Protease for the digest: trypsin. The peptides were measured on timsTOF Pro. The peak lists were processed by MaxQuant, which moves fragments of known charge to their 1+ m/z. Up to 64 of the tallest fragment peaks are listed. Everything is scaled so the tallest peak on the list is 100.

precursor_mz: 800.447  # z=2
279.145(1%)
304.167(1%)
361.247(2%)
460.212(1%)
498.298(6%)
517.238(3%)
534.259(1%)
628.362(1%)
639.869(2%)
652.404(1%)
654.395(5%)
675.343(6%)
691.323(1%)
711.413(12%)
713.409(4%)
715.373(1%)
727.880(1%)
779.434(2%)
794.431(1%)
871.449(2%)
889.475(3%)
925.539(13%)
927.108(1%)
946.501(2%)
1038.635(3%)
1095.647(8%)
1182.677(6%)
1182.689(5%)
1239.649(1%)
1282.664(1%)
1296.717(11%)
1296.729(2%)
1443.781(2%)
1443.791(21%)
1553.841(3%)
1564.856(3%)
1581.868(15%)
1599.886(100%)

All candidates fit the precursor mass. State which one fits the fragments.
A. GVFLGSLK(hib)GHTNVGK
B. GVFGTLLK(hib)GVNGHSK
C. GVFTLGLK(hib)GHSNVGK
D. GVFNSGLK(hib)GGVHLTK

Candidate D.

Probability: 90%
Annotation: 304.17 is b3+, 361.25 is y3+, 498.30 is y4+, 639.87 is y12-H2O++, 654.40 is y6+, 675.34 is b7+, 711.41 is y7+, 713.41 is y13-H2O++, 889.48 is b8+, 925.54 is y8+, 946.50 is b9+, 1038.64 is y9+, 1095.65 is y10+, 1182.69 is y11+, 1239.65 is b12+, 1296.73 is y12+, 1443.79 is y13+, 1599.89 is parent+